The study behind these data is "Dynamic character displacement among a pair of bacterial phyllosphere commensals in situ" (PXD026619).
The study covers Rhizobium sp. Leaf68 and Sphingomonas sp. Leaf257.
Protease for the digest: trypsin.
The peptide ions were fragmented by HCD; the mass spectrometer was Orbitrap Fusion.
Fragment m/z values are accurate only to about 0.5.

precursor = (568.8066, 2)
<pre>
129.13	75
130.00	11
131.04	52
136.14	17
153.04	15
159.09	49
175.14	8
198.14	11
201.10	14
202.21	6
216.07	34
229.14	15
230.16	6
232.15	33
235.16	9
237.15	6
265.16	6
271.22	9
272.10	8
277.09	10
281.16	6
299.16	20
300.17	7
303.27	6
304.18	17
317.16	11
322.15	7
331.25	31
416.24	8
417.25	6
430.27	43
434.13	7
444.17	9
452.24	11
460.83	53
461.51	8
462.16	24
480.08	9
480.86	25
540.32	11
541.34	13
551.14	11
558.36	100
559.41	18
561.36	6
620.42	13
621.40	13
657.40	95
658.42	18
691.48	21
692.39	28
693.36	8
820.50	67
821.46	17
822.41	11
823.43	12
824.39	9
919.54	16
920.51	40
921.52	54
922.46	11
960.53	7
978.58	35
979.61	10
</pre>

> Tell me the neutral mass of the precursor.
The calculation (m/z − 1.00728) × 2 returns 1135.599 Da.

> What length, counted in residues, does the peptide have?
It contains 11 residues.

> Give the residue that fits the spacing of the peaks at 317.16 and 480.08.
The separation is 162.92, consistent with tyrosine (Y) at residue mass 163.06.

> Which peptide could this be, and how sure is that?
SAGTYVQVVGR
Certainty: confident

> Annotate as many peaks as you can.
a2	131.04
imm(Y)	136.14
b2	159.09
y1	175.14
b3-H2O	198.14
b3	216.07
y2	232.15
b4-H2O	299.16
b4	317.16
y3	331.25
y4	430.27
a5 or y8-H2O++	452.24
y8++	461.51
b5-H2O	462.16
b5	480.08
y5-NH3	541.34
y5	558.36
y5 M+1	559.41
b6-H2O	561.36
y6	657.40
y6 M+1	658.42
y7	820.50
y7 M+1	821.46
y8	921.52
y8 M+1	922.46
y9-H2O	960.53
y9	978.58
y9 M+1	979.61